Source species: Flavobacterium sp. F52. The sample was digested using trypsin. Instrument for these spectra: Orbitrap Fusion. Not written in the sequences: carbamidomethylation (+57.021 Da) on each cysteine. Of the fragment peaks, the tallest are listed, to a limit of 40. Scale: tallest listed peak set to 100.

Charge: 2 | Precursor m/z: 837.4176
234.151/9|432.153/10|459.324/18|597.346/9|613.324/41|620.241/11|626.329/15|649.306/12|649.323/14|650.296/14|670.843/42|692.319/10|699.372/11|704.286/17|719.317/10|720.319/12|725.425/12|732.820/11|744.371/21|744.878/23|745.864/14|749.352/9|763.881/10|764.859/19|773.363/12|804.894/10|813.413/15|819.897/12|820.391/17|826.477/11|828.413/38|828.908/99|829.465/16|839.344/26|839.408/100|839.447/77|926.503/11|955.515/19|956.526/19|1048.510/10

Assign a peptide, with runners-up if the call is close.
WFDGNVETHEALKK
Probability: 99%

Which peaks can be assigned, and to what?
459.324 → y4
613.324 → y11^2
620.241 → b5
670.843 → y12^2
719.317 → b6
725.425 → y6
744.371 → y13^2
744.878 → y13^2 iso1
826.477 → y7
828.413 → precursor-18^2
828.908 → precursor-17^2
955.515 → y8
956.526 → y8 iso1

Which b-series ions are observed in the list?
b5 and b6.

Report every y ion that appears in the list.
y4, y6, y7, y8, y11, y12 and y13.

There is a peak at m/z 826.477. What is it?
The signal at m/z 826.477 corresponds to y7, namely the last 7 residues (THEALKK), charge 1+.